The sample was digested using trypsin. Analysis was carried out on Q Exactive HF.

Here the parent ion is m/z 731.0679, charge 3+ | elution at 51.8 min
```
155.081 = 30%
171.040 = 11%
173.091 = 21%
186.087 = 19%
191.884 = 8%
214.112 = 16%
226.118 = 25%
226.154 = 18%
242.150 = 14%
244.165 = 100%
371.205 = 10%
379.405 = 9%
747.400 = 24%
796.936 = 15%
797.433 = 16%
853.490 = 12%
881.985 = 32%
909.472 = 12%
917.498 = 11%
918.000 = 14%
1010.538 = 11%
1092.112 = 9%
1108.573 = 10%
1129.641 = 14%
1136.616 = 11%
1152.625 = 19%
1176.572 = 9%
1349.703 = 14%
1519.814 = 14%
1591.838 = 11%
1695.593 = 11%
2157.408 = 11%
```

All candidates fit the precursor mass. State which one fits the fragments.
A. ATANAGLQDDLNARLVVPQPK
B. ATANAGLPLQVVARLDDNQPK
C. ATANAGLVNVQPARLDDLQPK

C. Matched b and y ions per candidate: 6 for A, 6 for B and 10 for C.

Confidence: 99%
Peak identities: 155.08 (b2-H2O), 173.09 (b2), 186.09 (internal AN), 226.12 (b3-H2O), 226.15 (y2-H2O), 242.15 (internal LQ), 244.17 (y2), 747.40 (y13(2+)), 796.94 (y14(2+)), 797.43 (y14(2+) iso1), 853.49 (y15(2+)), 881.99 (y16(2+)), 917.50 (y17(2+)), 918.00 (y17(2+) iso1), 1136.62 (b12), 1152.63 (y10), 1591.84 (b16)